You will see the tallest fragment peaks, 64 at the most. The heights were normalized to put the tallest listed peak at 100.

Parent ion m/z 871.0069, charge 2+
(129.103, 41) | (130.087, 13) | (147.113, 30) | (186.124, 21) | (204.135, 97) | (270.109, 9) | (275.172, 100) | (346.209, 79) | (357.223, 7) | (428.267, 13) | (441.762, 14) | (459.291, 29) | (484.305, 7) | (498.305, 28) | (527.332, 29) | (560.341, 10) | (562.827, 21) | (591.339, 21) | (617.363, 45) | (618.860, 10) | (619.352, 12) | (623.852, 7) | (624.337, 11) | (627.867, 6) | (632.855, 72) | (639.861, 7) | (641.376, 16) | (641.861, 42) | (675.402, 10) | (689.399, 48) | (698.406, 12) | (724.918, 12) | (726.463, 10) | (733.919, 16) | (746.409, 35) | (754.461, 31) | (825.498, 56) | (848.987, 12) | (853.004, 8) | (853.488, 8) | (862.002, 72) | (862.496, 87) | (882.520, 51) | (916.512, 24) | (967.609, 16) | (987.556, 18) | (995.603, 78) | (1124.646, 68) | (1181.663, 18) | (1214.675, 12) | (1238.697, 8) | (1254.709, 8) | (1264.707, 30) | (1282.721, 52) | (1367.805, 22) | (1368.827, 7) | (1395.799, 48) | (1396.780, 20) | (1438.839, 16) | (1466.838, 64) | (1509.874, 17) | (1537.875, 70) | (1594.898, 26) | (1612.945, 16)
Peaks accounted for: y1 +K = 147.113 | y2 +G = 204.135 | y3 +A = 275.172 | y4 +A = 346.209 | y5 +L = 459.291 | y6 +T = 560.341 | y7 +G = 617.363 | y8 +E = 746.409 | y10 +GI = 916.512 | y11 +A = 987.556 | y13 +NL = 1214.675 | b3 +RTV = 357.223 | b4 +A = 428.267 | b5 +V = 527.332 | b6 +N = 641.376 | b7 +L = 754.461 | b8 +A = 825.498 | b9 +G = 882.520 | b9^2 = 441.762 | b10 +I = 995.603 | b10^2 = 498.305 | b11 +E = 1124.646 | b11^2 = 562.827 | b12 +G = 1181.663 | b12^2 = 591.339 | b13 +T = 1282.721 | b13^2 = 641.861 | b14 +L = 1395.799 | b14^2 = 698.406 | b15 +A = 1466.838 | b15^2 = 733.919 | b16 +A = 1537.875 | b17 +G = 1594.898 | y1-H2O = 129.103 | y1-NH3 = 130.087 | y2-H2O = 186.124 | b13-H2O = 1264.707 | b13-H2O^2 = 632.855 | b14-H2O^2 = 689.399 | b15-H2O^2 = 724.918 | a7 = 726.463 | a10 = 967.609 | a14 = 1367.805 | a15 = 1438.839 | a16 = 1509.874 | p-H2O^2 = 862.002 | p-NH3^2 = 862.496
Assignment: RTVAVNLAGIEGTLAAGK
Estimated probability: 99%
Modified residues: none
Molecular formula: C75H133N23O24
Error: +5.7 ppm
Explained intensity: 91%
Bond coverage: 15 of 17
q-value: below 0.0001
From protein: Methyl-coenzyme M reductase subunit beta (mcrB, Q6LWZ9)
Protein's organism: Methanococcus maripaludis
Measured neutral mass: 1739.999 Da

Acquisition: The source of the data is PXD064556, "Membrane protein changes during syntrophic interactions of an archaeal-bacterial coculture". Species in the dataset: Nitratidesulfovibrio vulgaris str. Hildenborough and Methanococcus maripaludis S2. Sample details: treatment: monoculture; material: whole cells; medium: CCMA medium, anaerobic, 37 °C; time: stationary phase. Protease used: trypsin. Spectra from Orbitrap Exploris 480, fragmentation method HCD.